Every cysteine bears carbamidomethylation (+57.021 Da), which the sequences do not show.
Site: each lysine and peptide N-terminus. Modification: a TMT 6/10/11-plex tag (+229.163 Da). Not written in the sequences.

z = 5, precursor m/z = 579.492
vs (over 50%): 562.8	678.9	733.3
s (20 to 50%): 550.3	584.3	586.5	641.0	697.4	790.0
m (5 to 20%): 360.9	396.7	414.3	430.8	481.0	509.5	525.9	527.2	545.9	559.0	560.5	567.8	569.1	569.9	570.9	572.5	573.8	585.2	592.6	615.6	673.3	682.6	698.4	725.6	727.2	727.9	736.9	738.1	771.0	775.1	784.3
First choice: AIIGLYNYAHEMTHGASDREYPR
Confidence: high, 99%
Other candidates: n/a
Mods: only the fixed ones
Calculated mass: 2892.4180 Da
Intensity explained: 55%
Precursor neutral mass: 2892.424 Da
Residues the ladder does not order: A1-I2, N7-A9, E11-H14, G15-R23
Annotation: [(525.9, "y9++"), (775.1, "y13++"), (562.8, "y14+++ +H"), (678.9, "y17+++ +NYA"), (733.3, "y18+++ +Y"), (790.0, "y20+++ +GL"), (414.3, "b2+ +AI"), (527.2, "b3+ +I"), (584.3, "b4+ +G"), (697.4, "b5+ +L"), (585.2, "b4+ isotope"), (698.4, "b5+ isotope")]

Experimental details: Origin (species): Mus musculus. Proteolysis was carried out with trypsin. Fragmentation = CID. Fragment masses are of low resolution, good to about 0.5 m/z.